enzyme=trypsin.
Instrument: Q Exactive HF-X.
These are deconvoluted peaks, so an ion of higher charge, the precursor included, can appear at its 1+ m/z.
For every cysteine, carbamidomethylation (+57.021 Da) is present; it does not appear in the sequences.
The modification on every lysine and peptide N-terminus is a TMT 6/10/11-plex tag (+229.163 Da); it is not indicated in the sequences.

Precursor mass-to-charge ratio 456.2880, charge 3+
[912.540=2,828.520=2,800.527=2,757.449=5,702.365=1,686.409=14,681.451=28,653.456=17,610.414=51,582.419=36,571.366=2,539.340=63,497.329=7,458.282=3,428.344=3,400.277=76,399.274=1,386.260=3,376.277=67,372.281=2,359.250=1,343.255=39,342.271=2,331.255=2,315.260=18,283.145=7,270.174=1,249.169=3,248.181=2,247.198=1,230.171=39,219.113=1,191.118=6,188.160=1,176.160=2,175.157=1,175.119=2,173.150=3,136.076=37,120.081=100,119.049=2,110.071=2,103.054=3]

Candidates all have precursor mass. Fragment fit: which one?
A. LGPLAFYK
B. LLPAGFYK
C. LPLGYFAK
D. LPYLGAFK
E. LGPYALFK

Option A, LGPLAFYK. Tally of matched b and y ions: 11 for A, 7 for B, 4 for C, 2 for D and 4 for E.

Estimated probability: 99%
Assignments: 376.28 y1 +K; 539.34 y2 +Y; 270.17 y2^2+; 686.41 y3 +F; 757.45 y4 +A; 343.26 b1 +L; 400.28 b2 +G; 497.33 b3 +P; 610.41 b4 +L; 681.45 b5 +A; 828.52 b6 +F; 359.25 y1-NH3; 315.26 a1; 372.28 a2; 582.42 a4; 653.46 a5; 800.53 a6; 191.12 internal AF-CO; 219.11 internal AF; 120.08 imm. F; 136.08 imm. Y; 230.17 intact tag